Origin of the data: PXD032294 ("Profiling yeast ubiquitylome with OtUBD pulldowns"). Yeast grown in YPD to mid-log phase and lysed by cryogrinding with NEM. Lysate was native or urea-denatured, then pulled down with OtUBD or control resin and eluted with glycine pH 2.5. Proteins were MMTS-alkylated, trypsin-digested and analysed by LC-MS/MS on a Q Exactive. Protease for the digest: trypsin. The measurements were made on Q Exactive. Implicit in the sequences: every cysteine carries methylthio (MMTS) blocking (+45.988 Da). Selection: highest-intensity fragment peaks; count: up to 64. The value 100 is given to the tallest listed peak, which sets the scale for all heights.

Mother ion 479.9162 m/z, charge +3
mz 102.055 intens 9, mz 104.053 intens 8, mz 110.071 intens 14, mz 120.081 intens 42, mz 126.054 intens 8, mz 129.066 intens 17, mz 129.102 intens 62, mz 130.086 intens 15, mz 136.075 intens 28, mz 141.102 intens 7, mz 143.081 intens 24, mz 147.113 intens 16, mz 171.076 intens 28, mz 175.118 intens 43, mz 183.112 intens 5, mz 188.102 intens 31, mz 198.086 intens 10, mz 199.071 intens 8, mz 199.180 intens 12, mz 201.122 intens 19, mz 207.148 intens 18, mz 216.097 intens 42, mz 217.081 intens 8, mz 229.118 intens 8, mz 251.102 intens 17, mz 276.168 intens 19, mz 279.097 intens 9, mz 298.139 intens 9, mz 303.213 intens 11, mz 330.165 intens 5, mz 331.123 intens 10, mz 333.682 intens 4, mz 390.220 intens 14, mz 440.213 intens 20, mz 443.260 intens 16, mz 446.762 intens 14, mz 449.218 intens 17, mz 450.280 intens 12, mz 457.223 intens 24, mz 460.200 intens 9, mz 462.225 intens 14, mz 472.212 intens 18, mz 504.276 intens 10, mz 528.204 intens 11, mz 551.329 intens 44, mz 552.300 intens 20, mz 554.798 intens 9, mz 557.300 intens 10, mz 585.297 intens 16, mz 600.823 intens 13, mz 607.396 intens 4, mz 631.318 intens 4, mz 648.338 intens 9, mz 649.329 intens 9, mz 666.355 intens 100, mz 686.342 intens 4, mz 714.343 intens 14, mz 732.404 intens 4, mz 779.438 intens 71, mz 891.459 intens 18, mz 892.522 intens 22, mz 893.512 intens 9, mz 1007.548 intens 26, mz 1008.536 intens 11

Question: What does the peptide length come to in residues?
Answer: 12 residues.

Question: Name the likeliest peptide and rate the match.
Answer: NTNTDIIDTFKR
Est. probability: 99%

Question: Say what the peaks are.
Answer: imm F 120.081; y1 175.118; a2 188.102; b2-H2O 198.086; b2-NH3 199.071; internal DI-CO 201.122; b2 216.097; internal TD 217.081; internal DI 229.118; y4^2+ 276.168; y2 303.213; internal TDI 330.165; internal NTD 331.123; y5^2+ 333.682; y6^2+ 390.220; y7^2+ 446.762; y3 450.280; y8^2+ 504.276; b5-H2O 528.204; y4 551.329; y9^2+ 554.798; y5-H2O 648.338; y5-NH3 649.329; y5 666.355; y6 779.438; y7 892.522; y8 1007.548

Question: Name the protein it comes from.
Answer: Riboflavin kinase (FMN1, Q03778), residues 23 to 34.

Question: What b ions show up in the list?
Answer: b2.

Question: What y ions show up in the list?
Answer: y1, y2, y3, y4, y5, y6, y7, y8 and y9.

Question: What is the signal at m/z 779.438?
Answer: m/z 779.438 is assigned as y6, that is, the last 6 residues (IDTFKR), charge 1+.